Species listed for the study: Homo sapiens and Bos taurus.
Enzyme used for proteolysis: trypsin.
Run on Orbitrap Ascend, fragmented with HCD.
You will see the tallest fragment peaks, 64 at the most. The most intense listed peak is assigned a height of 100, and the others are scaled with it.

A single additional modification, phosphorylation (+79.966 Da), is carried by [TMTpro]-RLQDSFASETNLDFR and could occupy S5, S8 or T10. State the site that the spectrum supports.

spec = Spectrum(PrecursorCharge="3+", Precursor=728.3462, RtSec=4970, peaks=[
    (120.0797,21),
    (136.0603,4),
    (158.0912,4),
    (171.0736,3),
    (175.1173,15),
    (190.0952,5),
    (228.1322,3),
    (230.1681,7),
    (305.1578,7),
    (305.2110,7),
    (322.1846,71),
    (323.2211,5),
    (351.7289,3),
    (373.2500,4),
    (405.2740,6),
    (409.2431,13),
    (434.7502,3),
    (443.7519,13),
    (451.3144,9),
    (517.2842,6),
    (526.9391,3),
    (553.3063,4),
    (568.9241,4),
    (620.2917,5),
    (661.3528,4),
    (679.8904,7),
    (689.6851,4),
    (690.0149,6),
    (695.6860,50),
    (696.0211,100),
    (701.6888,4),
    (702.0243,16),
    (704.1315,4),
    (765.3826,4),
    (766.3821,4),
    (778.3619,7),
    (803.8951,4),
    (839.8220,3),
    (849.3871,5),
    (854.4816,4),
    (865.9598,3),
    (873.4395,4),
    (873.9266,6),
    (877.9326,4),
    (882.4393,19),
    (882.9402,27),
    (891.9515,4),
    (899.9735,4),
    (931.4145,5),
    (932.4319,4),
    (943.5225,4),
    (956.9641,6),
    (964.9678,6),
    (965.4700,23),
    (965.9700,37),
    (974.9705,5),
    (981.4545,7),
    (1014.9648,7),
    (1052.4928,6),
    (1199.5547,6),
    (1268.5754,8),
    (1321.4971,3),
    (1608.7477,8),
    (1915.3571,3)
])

[TMTpro]-RLQDS[Phospho]FASETNLDFR, modified at S5. A modification at S5 accounts for y8 at 981.4545, y9 at 1052.4928 and y10 at 1199.5547, whereas one at S8 does not. y8 at 981.4545, y9 at 1052.4928 and y10 at 1199.5547 can be matched with the modification on S5, but not with it on T10.

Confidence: 99%
Annotated peaks: 120.08 immonium F; 158.09 y1-NH3; 175.12 y1; 305.16 y2-NH3; 305.21 tag ion; 322.18 y2; 351.73 b3^2+; 409.24 b4^2+; 443.75 b5-H3PO4^2+; 517.28 b6-H3PO4^2+; 695.69 precursor-H3PO4^3+; 696.02 precursor-H3PO4^3+ isotope; 765.38 y6; 882.44 b13-H3PO4^2+; 882.94 b13-H3PO4^2+ isotope; 981.45 y8; 1052.49 y9; 1199.55 y10; 1268.58 y11-H3PO4